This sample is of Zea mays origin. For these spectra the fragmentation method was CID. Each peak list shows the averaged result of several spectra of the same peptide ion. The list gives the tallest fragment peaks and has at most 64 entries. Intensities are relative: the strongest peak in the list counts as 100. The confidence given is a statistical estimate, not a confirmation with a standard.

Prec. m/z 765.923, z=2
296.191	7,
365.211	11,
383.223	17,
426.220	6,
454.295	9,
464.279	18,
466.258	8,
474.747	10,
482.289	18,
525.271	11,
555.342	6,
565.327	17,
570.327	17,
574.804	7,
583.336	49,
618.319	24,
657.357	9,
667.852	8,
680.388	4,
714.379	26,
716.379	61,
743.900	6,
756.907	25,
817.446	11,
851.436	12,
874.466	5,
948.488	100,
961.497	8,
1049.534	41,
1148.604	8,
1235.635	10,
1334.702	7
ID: VPVSVTPHGSPLQGR
Estimated confidence: high, 99%
Mods: none | Elemental formula: C67H111N21O20 | Theoretical neutral mass: 1529.8314 Da | Intensity explained: 98% | Backbone bonds with an ion: 10 of 14 | Order not fixed by the main ion series: P11-R15
Peak assignments: {"296.19": "b3", "365.21": "b4-H2O", "383.22": "b4", "426.22": "y8++", "454.30": "a5", "464.28": "b5-H2O", "474.75": "y9++", "482.29": "b5", "525.27": "y10++", "555.34": "a6", "565.33": "b6-H2O", "570.33": "y5", "574.80": "y11++", "583.34": "b6", "618.32": "y12++", "657.36": "y6", "667.85": "y13++", "680.39": "b7", "714.38": "y7", "716.38": "y14++", "756.91": "precursor-H2O++", "817.45": "b8", "851.44": "y8", "874.47": "b9", "948.49": "y9", "961.50": "b10", "1049.53": "y10", "1148.60": "y11", "1235.64": "y12", "1334.70": "y13"}